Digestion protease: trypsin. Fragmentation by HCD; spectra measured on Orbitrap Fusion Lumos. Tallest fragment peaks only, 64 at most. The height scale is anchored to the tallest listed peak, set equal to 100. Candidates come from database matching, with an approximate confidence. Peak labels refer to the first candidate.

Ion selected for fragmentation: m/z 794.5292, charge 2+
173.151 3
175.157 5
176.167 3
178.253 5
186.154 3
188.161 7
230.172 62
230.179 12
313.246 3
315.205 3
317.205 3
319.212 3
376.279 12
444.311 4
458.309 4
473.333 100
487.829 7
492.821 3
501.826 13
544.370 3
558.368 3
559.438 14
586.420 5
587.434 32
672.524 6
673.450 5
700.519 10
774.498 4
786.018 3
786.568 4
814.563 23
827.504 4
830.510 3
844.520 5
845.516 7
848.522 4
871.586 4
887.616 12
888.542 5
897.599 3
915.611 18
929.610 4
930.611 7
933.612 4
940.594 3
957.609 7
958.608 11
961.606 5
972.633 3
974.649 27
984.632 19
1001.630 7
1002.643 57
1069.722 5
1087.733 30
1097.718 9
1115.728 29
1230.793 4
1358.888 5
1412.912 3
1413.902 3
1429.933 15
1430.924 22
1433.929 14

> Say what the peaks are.
| m/z | ion |
|---|---|
| 376.279 | y1 |
| 473.333 | y2 |
| 586.420 | y3 |
| 673.450 | y4 |
| 774.498 | y5 |
| 888.542 | y6 |
| 1001.630 | y7 |
| 587.434 | b1 |
| 700.519 | b2 |
| 814.563 | b3 |
| 915.611 | b4 |
| 458.309 | b4(2+) |
| 1002.643 | b5 |
| 501.826 | b5(2+) |
| 1115.728 | b6 |
| 558.368 | b6(2+) |
| 897.599 | b4-18 |
| 984.632 | b5-18 |
| 492.821 | b5-18(2+) |
| 1097.718 | b6-18 |
| 559.438 | a1 |
| 672.524 | a2 |
| 786.568 | a3 |
| 887.616 | a4 |
| 974.649 | a5 |
| 1087.733 | a6 |
| 786.018 | precursor-17(2+) |
| 230.172 | tag ion |

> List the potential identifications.
[TMT6plex]-K[TMT6plex]LNTSIPK[TMT6plex] (almost certain, 99%)

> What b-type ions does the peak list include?
b1, b2, b3, b4, b5 and b6.

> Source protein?
L-lactate permease (Dhaf_3391, B8G2Q9), residues 612 to 619.

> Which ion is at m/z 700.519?
The annotation at m/z 700.519 is b2, which stands for the first 2 residues (KL), charge 1+.